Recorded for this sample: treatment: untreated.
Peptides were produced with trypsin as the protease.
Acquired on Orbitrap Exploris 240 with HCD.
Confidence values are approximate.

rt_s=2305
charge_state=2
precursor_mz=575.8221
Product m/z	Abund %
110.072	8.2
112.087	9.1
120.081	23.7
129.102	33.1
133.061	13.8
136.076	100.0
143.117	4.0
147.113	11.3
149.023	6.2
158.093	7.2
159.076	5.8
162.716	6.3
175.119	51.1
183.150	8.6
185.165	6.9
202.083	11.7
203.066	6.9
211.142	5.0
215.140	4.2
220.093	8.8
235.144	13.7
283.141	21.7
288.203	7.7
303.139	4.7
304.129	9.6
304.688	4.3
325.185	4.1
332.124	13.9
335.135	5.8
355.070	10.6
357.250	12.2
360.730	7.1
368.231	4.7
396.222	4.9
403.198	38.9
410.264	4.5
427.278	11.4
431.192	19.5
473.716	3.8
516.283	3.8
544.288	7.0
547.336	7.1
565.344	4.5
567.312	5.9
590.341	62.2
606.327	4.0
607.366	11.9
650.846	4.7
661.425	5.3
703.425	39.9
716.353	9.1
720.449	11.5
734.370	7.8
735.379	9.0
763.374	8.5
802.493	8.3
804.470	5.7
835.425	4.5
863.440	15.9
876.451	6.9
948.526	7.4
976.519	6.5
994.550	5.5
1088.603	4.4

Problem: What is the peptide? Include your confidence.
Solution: [Gln->pyro-Glu]-QGYVIYRIR
Confidence: near certain

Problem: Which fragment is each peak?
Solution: 175.119 is y1, 288.203 is y2, 607.366 is y4, 720.449 is y5, 360.730 is y5^2+, 410.264 is y6^2+, 332.124 is b3, 431.192 is b4, 863.440 is b7, 976.519 is b8, 158.093 is y1-NH3, 427.278 is y3-NH3, 590.341 is y4-NH3, 703.425 is y5-NH3, 802.493 is y6-NH3, 304.129 is a3, 403.198 is a4, 948.526 is a8, 567.312 is parent-NH3^2+, 112.087 is imm(R-NH3), 136.076 is imm(Y)